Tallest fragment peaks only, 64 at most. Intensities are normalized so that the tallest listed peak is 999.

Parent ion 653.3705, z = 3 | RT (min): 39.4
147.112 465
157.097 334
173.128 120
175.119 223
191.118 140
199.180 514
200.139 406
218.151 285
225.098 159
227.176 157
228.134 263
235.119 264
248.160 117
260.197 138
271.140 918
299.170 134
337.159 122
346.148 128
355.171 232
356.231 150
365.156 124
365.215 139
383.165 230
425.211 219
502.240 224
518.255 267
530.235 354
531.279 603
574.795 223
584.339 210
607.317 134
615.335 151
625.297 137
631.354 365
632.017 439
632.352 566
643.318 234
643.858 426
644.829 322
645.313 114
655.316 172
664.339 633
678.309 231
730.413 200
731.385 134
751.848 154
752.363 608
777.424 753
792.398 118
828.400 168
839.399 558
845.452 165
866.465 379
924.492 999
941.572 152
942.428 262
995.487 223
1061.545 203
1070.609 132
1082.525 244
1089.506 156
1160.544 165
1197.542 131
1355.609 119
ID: LITGLKTEEKDVSAIANR
Probability correct: 0.90
Theoretical neutral mass: 1957.0844 Da
Precursor mass error: +2.7 ppm
Matched intensity: 12%
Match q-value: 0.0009
Neutral mass: 1957.090 Da
Order taken from the database: T3-K10, S13-N17
Ion assignments:
199.180: a_2
866.465: y_16++
631.354: y_6
175.119: y_1
730.413: y_7
845.452: y_8
227.176: b_2
607.317: y_11-H2O++
Further peaks fit a co-eluting peptide: GVNIAFGTDSGVSPHGENAK, 3+, precursor 652.99. Ions: y_1 147.112, b_2 157.097, y_2 218.151, b_3 271.140, y_5 518.255, y_6 655.316, y_8 839.399, y_10 995.487, y_11 1082.525, y_12 1197.542

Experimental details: Species of origin: Maribacter sp. MAR_2009_72. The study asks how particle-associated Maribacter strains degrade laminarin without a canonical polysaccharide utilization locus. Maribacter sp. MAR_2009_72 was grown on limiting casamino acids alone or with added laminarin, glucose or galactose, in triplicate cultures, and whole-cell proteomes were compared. The enzyme used for digestion was trypsin. Spectra were recorded on Q Exactive HF using HCD fragmentation.